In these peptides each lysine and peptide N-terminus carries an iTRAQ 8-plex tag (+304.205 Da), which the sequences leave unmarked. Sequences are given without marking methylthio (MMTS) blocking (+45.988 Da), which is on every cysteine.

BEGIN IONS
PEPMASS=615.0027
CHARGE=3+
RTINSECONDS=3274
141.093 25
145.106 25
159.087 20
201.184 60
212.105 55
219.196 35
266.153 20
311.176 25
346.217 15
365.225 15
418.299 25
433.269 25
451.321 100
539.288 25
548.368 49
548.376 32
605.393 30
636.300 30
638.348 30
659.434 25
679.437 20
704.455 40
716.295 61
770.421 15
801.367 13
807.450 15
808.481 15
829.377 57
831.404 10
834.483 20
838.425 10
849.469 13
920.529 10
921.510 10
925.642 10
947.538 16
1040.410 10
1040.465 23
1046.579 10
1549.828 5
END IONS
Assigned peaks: 451.32 y1+ +K; 548.37 y2+ +P; 605.39 y3+ +G; 704.46 y4+ +V; 716.30 b3+ +CLC; 829.38 b4+ +L; 1040.47 b6+ +PN; 539.29 a2+
Likeliest peptide: CLCLPNVVGPK
Estimated probability: 0.98
Elemental formula: C66[13C]14H139N19[15N]2O19S4
Explained intensity: 37%
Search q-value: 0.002
From protein: Laminin subunit beta-3 (LAMB3, Q13751)
Position in protein: 451-461

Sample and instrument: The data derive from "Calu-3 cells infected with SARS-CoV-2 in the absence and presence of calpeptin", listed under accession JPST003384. Derived from Homo sapiens. The study examines how the proteome of the human lung adenocarcinoma cell line Calu-3 changes on SARS-CoV-2 infection. Infection was done with and without calpeptin, a cysteine protease inhibitor that acts on the viral protease Mpro and on host cathepsin L and calpain. Each sample was fractionated, apparently by cation exchange, and the fractions were analysed by LC-MS/MS. Cell lysate proteins digested and fractionated (apparently cation exchange, CEX fractions); 85 min LC gradient on a TripleTOF 5600. Experimental condition: strain: Calu-3; material: cells. For digestion, trypsin was used. Measurements were performed with TripleTOF 5600 as the instrument.